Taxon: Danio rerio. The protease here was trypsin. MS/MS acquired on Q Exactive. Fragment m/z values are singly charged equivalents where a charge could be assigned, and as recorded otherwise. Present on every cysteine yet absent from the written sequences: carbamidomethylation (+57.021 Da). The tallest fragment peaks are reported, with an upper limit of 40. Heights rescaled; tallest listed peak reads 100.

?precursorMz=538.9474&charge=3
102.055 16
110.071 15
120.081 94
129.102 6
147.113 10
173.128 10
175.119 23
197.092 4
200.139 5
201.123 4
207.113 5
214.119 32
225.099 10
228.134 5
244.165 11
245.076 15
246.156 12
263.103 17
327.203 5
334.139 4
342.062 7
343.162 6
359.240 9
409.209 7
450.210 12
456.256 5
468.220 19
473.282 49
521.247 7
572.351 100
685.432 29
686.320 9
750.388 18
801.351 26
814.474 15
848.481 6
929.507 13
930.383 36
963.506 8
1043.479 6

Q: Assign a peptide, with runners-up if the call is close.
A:
* HSGSVAFDEIVNIAR - confident, 99%

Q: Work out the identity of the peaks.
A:
mz,ion
102.055,immonium E
110.071,immonium H
120.081,immonium F
175.119,y_1
200.139,internal NI-CO
214.119,internal VN
225.099,b_2
228.134,internal NI
245.076,internal DE
246.156,y_2
263.103,internal FD
327.203,internal IVN
334.139,internal AFD
359.240,y_3
450.210,b_5-H2O
456.256,y_4-NH3
468.220,b_5
473.282,y_4
521.247,b_6-H2O
572.351,y_5
685.432,y_6
686.320,b_7
801.351,b_8
814.474,y_7
929.507,y_8
930.383,b_9
1043.479,b_10

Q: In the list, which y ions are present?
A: y1, y2, y3, y4, y5, y6, y7 and y8.

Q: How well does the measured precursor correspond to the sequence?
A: Error in ppm: +2.6 (calculated m/z 538.9460).

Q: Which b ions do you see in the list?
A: b2, b5, b7, b8, b9 and b10.